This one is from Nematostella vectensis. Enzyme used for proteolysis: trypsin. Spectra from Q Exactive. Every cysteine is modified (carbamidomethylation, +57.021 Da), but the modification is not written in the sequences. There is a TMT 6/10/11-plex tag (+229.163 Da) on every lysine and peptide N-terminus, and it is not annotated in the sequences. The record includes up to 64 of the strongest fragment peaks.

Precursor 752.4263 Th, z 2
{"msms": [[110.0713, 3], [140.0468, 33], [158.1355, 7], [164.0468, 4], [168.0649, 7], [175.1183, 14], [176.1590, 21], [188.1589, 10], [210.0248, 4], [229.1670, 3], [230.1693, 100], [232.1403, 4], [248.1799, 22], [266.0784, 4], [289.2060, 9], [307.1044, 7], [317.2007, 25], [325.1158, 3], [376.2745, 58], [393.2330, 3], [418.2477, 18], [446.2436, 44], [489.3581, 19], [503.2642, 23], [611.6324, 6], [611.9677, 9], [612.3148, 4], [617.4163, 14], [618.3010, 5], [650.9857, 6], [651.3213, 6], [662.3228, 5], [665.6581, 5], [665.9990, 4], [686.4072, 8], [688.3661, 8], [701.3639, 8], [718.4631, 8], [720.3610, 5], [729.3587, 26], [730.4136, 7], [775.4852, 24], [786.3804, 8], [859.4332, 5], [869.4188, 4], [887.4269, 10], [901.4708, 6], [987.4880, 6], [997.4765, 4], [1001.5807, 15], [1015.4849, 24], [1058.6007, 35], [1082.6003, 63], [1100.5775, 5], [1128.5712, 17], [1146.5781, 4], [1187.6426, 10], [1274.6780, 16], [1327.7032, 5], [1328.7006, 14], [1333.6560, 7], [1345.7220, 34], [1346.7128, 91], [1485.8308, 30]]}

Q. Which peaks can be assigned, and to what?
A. tag ion (230.1693); a1 (289.2060); b1 (317.2007); y1 (376.2745); a2 (418.2477); b2 (446.2436); y2 (489.3581); b3 (503.2642); y3 (617.4163); a5 (701.3639); y4 (718.4631); b5 (729.3587); y5 (775.4852); b6 (786.3804); a7 (859.4332); b7-H2O (869.4188); b7 (887.4269); a8 (987.4880); b8-H2O (997.4765); y7 (1001.5807); b8 (1015.4849); y8 (1058.6007); a9 (1100.5775); b9 (1128.5712); y9 (1187.6426)

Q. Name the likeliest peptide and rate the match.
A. SEGPEGTQIK (confidence 0.99)